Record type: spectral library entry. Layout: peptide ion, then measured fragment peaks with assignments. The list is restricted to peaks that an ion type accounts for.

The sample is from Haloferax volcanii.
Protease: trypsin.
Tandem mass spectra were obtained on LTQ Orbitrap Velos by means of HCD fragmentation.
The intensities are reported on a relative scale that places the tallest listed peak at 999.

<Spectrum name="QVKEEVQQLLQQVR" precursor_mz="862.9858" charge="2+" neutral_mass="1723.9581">
<masses>158.092 175.119 200.139 210.124 228.134 257.126 259.093 274.188 338.219 339.199 355.233 356.194 370.209 402.245 467.264 468.246 483.292 485.277 486.258 513.280 530.305 596.305 597.287 643.387 749.417 756.472 853.979 884.529 995.568 1012.589 1111.656 1240.700 1351.728 1352.712 1369.742 1497.840</masses>
<heights>80 557 690 297 203 62 74 78 77 85 60 93 60 149 84 272 68 72 81 69 323 118 150 400 89 359 102 536 159 999 701 628 109 128 887 545</heights>
<ion>"y1-17" "y1" "a2" "b2-18" "b2" "QQ internal" "EE internal" "y2" "b3-18" "b3-17" "QLL internal" "VQQ internal" "QQL internal" "y3" "b4-18" "b4-17" "QQLL internal" "b4" "VKEE internal" "y4-17" "y4" "b5-18" "b5-17" "y5" "y12(2+)" "y6" "precursor-18(2+)" "y7" "y8-17" "y8" "y9" "y10" "y11-18" "y11-17" "y11" "y12"</ion>
</Spectrum>
Confidence in the match: 0.99

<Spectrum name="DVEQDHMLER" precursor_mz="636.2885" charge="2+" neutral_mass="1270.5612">
<masses>101.072 102.056 110.072 112.088 158.093 175.120 187.109 215.104 253.096 269.107 304.164 343.179 344.148 384.134 400.690 417.249 455.721 456.210 520.238 529.248 548.289 668.330 685.348 800.380 928.432 1039.473 1057.479</masses>
<heights>67 104 228 30 35 278 999 243 69 39 86 83 36 75 28 149 66 64 102 36 278 44 626 238 235 95 245</heights>
<ion>"imm Q" "imm E" "imm H" "imm R-17" "y1-17" "y1" "a2" "b2" "DH internal" "HM internal" "y2" "y5(2+)" "b3" "DHM internal" "y6(2+)" "y3" "y7-18(2+)" "y7-17(2+)" "y8-18(2+)" "y8(2+)" "y4" "y5-17" "y5" "y6" "y7" "y8-18" "y8"</ion>
</Spectrum>
Confidence in the match: 0.99